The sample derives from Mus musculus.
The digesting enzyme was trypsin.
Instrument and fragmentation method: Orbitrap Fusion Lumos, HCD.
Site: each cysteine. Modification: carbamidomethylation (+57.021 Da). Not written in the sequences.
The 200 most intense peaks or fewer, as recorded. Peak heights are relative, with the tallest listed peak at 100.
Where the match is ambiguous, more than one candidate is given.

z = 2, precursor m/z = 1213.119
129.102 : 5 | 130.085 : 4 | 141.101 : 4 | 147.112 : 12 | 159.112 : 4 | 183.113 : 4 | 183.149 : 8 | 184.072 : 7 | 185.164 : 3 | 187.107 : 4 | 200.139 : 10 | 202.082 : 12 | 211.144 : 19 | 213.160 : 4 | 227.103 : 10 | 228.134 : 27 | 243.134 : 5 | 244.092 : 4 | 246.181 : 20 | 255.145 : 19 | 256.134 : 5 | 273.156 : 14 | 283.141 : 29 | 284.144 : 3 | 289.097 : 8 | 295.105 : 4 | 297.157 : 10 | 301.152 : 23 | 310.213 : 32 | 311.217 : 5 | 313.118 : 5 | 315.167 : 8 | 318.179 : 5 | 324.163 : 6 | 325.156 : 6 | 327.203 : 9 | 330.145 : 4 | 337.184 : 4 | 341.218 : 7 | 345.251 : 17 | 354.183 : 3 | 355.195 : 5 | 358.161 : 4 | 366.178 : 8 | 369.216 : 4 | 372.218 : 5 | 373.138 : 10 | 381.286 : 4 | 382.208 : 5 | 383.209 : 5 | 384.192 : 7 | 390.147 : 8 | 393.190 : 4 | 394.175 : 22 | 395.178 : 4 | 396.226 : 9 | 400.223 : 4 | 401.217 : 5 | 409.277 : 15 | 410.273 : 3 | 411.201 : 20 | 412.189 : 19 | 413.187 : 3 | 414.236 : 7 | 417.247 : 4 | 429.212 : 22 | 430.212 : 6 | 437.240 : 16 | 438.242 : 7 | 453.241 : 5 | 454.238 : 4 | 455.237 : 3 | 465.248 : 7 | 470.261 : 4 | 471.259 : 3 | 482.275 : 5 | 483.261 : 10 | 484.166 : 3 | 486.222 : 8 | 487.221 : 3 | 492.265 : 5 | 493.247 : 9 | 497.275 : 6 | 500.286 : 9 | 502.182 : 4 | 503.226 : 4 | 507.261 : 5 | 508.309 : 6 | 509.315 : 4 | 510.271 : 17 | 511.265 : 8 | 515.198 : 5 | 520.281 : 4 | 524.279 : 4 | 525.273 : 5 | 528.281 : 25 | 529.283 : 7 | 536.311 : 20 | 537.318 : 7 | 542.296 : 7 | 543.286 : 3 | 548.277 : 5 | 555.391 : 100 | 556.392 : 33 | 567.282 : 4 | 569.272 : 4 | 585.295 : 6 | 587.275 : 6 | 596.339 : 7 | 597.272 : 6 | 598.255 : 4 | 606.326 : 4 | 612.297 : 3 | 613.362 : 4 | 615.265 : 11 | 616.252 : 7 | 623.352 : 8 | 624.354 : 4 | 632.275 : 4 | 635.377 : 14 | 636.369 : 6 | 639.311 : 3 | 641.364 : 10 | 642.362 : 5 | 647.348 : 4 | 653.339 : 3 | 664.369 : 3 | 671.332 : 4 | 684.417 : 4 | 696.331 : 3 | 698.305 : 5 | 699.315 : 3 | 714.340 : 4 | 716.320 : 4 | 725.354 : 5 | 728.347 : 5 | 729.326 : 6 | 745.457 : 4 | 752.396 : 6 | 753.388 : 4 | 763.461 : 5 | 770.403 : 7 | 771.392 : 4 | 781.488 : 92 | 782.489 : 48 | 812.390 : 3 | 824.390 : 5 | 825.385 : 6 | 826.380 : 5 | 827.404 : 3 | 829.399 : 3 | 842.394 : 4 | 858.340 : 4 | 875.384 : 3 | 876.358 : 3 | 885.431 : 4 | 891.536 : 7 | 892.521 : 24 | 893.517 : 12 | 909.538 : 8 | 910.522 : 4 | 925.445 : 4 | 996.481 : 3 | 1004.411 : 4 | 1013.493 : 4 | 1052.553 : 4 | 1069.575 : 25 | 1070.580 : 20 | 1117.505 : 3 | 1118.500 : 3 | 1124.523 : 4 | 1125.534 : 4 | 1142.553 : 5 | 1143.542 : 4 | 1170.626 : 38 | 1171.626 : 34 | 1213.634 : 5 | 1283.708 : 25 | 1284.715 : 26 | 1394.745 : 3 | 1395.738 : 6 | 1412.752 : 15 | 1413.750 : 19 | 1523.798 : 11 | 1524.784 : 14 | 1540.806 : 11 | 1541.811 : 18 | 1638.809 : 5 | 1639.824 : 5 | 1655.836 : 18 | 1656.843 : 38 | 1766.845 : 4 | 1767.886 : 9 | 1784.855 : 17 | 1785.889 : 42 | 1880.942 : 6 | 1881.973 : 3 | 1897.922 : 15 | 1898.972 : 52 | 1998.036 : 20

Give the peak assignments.
147.112  y1
246.181  y2
345.251  y3
555.391  y5
781.488  y7
909.538  y8
1069.575  y9
1170.626  y10
1283.708  y11
1412.752  y12
1540.806  y13
1655.836  y14
1784.855  y15
202.082  b3
301.152  b4
429.212  b5
528.281  b6
641.364  b7
770.403  b8
885.431  b9
1013.493  b10
1142.553  b11
129.102  y1-18
130.085  y1-17
763.461  y7-18
891.536  y8-18
892.521  y8-17
1052.553  y9-17
1394.745  y12-18
1395.738  y12-17
1523.798  y13-17
1638.809  y14-17
1766.845  y15-18
1767.886  y15-17
1880.942  y16-17
184.072  b3-18
283.141  b4-18
411.201  b5-18
412.189  b5-17
510.271  b6-18
623.352  b7-18
752.396  b8-18
753.388  b8-17
996.481  b10-17
1124.523  b11-18
273.156  a4
401.217  a5
500.286  a6
159.112  int(SV-28)
183.149  int(PL-28)
185.164  int(VL-28)
187.107  int(SV)
200.139  int(VQ-28)
211.144  int(PL)
213.160  int(VL)
227.103  int(PE)
228.134  int(VQ)
243.134  int(LE)
244.092  int(DQ)
289.097  int(CQ)
297.157  int(SVQ-18)
310.213  int(PLV)
315.167  int(SVQ)
327.203  int(VQV)
341.218  int(QVL)
358.161  int(LED)
373.138  int(EDQ)
390.147  int(TCQ)
414.236  int(SVQV)
437.240  int(PEPL)
470.261  int(QVLE)
486.222  int(LEDQ)
502.182  int(EDQE)
503.226  int(LTCQ)
536.311  int(PEPLV)
635.377  int(PEPLVV)
284.144  b4-18 13C
311.217  int(PLV) 13C
430.212  b5 13C
438.242  int(PEPL) 13C
487.221  int(LEDQ) 13C
529.283  b6 13C
537.318  int(PEPLV) 13C
556.392  y5 13C
624.354  b7-18 13C
642.362  b7 13C
782.489  y7 13C
893.517  y8-17 13C
1070.580  y9 13C
1125.534  b11-18 13C
1171.626  y10 13C
1284.715  y11 13C
1413.750  y12 13C
1541.811  y13 13C
1639.824  y14-17 13C

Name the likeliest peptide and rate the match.
- GGSVQVLEDQELTCQPEPLVVK (confidence 99%)

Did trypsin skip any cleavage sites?
No missed sites.

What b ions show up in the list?
b3, b4, b5, b6, b7, b8, b9, b10 and b11.

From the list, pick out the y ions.
y1, y2, y3, y5, y7, y8, y9, y10, y11, y12, y13, y14 and y15.